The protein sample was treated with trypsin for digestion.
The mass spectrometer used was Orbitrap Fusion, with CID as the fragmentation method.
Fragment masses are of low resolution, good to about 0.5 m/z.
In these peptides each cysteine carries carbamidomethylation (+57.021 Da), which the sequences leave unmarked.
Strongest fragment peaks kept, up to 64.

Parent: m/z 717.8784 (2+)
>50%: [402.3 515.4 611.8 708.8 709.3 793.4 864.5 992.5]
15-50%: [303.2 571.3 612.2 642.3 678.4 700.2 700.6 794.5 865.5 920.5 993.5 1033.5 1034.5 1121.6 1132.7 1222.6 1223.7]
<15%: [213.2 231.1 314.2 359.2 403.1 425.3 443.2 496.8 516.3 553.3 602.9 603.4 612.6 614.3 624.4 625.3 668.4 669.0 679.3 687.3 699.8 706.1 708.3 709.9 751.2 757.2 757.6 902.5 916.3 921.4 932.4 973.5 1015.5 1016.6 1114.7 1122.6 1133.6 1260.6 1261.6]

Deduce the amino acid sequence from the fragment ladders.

Since the precursor at m/z 717.8784 has charge 2+, its neutral mass is 1433.742 Da.

Reading the y ions from the C-terminus, with water plus a proton (19.018) as the start:
y2 303.2: +284.2 = a gap that may be F + H, or H + M(+15.99), or K/Q + R (this step gives no order)
y3 402.3: +99.1 = V
y4 515.4: +113.1 = L/I
y5 678.4: +163.0 = Y
y6 793.4: +115.0 = D
y7 864.5: +71.1 = A
y8 992.5: +128.0 = K/Q
y9 1121.6: +129.1 = E
y10 1222.6: +101.0 = T
From the last y ion to the whole peptide (MH+): 212.1 = a gap that may be D + P, or L/I + V (this step gives no order)

In the b series, reading runs from the N-terminus and begins at a proton (1.007):
b2 213.2: +212.2 = a gap that may be D + P, or L/I + V (this step gives no order)
b3 314.2: +101.0 = T
b4 443.2: +129.0 = E
b5 571.3: +128.1 = K/Q
b6 642.3: +71.0 = A
b8 920.5: +278.2 = a gap that may be D + Y, or F + M, or M + M(+15.99) (this step gives no order)
b9 1033.5: +113.0 = L/I
b10 1132.7: +99.2 = V
b11 1260.6: +127.9 = K/Q
MH+ - H2O - last b ion: 156.1 = R

Sequence with mass gaps: [gap 212.2]TE(K/Q)ADYLV(K/Q)R. Read L as L or I.

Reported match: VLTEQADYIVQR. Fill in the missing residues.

212.2: VL, 212.152 by calculation
Total: 1433.751 Da calculated, 1433.742 Da from the precursor.

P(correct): 99%
Fragment assignments: y2 (303.2); y3 (402.3); y4 (515.4); y5 (678.4); y6 (793.4); y7 (864.5); y8 (992.5); y8++ (496.8); y9 (1121.6); y10 (1222.6); y10++ (611.8); y11++ (668.4); b2 (213.2); b3 (314.2); b4 (443.2); b5 (571.3); b6 (642.3); b8 (920.5); b9 (1033.5); b10 (1132.7); b11 (1260.6); y10-H2O++ (602.9); b4-H2O (425.3); b5-H2O (553.3); b6-H2O (624.4); b8-H2O (902.5); b9-H2O (1015.5); b10-H2O (1114.7); p-H2O++ (708.8); y3 iso1 (403.1); y4 iso1 (516.3); y5 iso1 (679.3); y6 iso1 (794.5); y7 iso1 (865.5); b8 iso1 (921.4); y8 iso1 (993.5); b9-H2O iso1 (1016.6); b9 iso1 (1034.5); y9 iso1 (1122.6); b10 iso1 (1133.6); y10 iso1 (1223.7); b11 iso1 (1261.6)